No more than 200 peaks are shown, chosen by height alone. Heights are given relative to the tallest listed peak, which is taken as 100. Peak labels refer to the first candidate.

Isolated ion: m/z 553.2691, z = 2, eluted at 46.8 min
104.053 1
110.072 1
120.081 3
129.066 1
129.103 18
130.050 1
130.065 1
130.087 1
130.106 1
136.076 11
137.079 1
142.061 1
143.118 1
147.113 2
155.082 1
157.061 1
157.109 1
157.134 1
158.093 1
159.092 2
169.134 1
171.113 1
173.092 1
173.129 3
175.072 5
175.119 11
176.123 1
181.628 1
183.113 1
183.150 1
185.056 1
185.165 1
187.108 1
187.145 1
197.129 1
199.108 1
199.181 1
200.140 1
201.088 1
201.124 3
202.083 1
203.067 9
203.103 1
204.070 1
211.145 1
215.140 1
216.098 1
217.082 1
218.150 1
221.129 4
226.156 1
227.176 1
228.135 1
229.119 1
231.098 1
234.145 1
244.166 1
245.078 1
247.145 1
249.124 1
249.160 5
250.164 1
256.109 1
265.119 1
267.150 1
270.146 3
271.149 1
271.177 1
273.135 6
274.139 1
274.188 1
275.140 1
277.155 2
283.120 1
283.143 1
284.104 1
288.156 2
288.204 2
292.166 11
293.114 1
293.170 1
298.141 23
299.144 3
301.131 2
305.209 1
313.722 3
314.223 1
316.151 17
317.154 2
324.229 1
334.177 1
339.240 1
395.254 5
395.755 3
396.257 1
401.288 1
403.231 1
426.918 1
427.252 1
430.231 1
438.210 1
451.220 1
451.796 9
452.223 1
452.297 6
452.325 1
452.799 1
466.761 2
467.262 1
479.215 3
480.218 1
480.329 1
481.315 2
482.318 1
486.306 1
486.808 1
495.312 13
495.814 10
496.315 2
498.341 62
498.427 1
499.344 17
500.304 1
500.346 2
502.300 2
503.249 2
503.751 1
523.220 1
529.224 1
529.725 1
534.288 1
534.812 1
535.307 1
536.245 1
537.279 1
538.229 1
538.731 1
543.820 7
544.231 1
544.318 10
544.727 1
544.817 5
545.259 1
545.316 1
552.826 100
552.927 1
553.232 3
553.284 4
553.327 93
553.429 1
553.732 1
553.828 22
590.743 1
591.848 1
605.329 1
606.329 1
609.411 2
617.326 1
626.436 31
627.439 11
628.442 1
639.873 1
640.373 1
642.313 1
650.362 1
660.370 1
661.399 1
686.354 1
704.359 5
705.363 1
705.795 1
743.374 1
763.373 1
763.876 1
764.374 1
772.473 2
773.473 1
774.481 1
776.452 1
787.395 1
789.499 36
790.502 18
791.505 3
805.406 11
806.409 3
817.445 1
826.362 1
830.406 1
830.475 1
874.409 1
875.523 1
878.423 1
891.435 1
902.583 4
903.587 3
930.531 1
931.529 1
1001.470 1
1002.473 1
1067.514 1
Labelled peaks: 175.12 y1, 274.19 y2, 403.23 y3, 502.30 y4, 617.33 y5, 704.36 y6, 805.41 y7, 301.13 b2, 157.11 y1-H2O, 158.09 y1-NH3, 686.35 y6-H2O, 787.40 y7-H2O, 283.12 b2-H2O, 284.10 b2-NH3, 273.14 a2, 159.09 imm W, 176.12 y1 isotope, 274.14 a2 isotope, 705.36 y6 isotope, 806.41 y7 isotope
Peptide call: NWTSDVEVR (90%)
Elemental formula: C47H72N14O17; Calculated mass: 1104.5200 Da; Mass error: +3.3 ppm; Matched intensity: 7%; Cleavages seen: 7 of 8; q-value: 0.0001
Likely co-fragmented peptide: DSLYKPILR (2+, m/z 552.83): 203.07 b2, 288.20 y2, 316.15 b3, 401.29 y3, 479.22 b4, 498.34 y4, 626.44 y5, 789.50 y6, 817.45 b7, 902.58 y7, 930.53 b8

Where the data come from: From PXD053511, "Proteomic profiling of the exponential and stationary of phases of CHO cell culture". Organism of origin: Cricetulus griseus. Peptides were produced with trypsin as the protease. Fragmentation by HCD; spectra measured on Orbitrap Eclipse.